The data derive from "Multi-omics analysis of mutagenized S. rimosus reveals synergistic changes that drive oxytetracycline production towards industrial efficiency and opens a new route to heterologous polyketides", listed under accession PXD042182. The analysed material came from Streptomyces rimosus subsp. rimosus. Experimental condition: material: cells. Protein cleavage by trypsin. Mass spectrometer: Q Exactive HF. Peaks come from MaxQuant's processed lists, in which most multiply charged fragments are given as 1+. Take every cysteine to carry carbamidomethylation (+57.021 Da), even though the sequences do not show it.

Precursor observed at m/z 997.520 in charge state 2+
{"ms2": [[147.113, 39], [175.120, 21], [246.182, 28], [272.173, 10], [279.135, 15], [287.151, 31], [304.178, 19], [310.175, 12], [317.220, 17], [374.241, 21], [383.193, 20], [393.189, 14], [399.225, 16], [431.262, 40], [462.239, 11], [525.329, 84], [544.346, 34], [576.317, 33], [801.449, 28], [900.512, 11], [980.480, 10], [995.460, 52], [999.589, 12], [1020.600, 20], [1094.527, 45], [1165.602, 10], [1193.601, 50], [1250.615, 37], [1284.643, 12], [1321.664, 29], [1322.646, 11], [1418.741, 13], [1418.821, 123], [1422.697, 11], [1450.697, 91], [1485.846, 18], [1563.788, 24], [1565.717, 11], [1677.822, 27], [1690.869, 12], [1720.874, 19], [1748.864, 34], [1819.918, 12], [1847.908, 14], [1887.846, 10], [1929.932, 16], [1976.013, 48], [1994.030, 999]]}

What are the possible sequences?
FRPYTNTDVVGAELGGAVK (prob. 99%)

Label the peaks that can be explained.
147.113: y1
246.182: y2
287.151: b2-NH3
304.178: b2
317.220: y3
374.241: y4
431.262: y5
544.346: y6
801.449: y9
900.512: y10
995.460: b8
999.589: y11
1094.527: b9
1165.602: a10
1193.601: b10
1250.615: b11
1321.664: b12
1422.697: a13
1450.697: b13
1563.788: b14
1677.822: b16
1690.869: y17
1720.874: a17
1748.864: b17
1994.030: precursor